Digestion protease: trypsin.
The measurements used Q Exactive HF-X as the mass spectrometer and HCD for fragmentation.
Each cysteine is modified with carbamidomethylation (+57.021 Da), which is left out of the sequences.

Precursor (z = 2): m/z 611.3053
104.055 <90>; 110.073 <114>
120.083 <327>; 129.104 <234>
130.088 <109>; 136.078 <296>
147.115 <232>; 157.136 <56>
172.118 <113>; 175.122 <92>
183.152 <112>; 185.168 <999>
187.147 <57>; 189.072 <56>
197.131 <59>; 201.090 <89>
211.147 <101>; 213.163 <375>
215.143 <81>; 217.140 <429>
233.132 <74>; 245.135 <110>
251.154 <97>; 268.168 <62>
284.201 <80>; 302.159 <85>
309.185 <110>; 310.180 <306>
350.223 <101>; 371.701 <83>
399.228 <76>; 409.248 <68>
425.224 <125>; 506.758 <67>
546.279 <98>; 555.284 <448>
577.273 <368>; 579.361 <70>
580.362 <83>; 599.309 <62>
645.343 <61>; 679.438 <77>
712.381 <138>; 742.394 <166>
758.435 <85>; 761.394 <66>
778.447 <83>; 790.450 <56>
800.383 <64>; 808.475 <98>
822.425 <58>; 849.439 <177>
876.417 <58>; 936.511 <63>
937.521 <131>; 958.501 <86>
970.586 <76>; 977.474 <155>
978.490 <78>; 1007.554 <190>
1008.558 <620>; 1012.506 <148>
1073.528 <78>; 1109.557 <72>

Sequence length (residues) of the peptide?
It has 11 residues.

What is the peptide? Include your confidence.
1. MLTDAIPSMDK 0.99

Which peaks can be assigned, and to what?
104.06 Imm-M; 129.10 y1-H2O; 130.09 y1-NH3; 147.12 y1; 217.14 a2; 245.14 b2; 577.27 y5; 645.34 b6; 742.39 b7; 761.39 y7; 977.47 y9; 1073.53 y10-NH3
Further peaks fit a co-eluting peptide: VIAEEVGLVYK, 2+, precursor 610.36. Ions: 213.16 b2; 284.20 b3; 310.18 y2; 409.25 y3; 579.36 y5; 936.51 y8; 1007.55 y9